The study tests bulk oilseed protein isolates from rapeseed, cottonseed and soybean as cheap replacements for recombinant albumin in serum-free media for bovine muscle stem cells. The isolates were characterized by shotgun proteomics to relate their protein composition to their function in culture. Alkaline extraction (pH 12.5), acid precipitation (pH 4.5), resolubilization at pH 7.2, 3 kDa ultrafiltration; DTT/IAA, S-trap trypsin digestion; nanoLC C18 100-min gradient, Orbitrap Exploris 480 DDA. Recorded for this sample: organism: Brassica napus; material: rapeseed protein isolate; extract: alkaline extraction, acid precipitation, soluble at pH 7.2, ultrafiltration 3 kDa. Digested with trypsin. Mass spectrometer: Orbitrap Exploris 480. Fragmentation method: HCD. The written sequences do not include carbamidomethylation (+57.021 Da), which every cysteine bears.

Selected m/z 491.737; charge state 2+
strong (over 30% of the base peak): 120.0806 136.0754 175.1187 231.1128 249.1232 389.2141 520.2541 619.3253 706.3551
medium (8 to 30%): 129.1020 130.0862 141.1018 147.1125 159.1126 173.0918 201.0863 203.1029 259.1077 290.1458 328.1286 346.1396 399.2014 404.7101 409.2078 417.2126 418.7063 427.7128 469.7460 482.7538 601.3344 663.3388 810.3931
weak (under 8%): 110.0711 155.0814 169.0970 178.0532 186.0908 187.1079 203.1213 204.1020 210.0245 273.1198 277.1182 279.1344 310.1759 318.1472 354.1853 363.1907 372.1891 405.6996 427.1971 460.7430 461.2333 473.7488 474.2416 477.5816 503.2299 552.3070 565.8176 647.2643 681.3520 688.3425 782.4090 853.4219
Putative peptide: EFSVMVDR
Match probability: 0.99
Mods: none; Bond coverage: 7 of 7; Observed mass: 981.459 Da
Peak annotations:
- 175.1187: y1
- 290.1458: y2
- 389.2141: y3
- 520.2541: y4
- 619.3253: y5
- 706.3551: y6
- 853.4219: y7
- 277.1182: b2
- 273.1198: y2-NH3
- 372.1891: y3-NH3
- 503.2299: y4-NH3
- 688.3425: y6-H2O
- 418.7063: y7-NH3++
- 259.1077: b2-H2O
- 346.1396: b3-H2O
- 249.1232: a2
- 159.1126: int SV-CO
- 169.0970: int SV-H2O
- 187.1079: int SV
- 318.1472: int SVM
- 120.0806: imm. F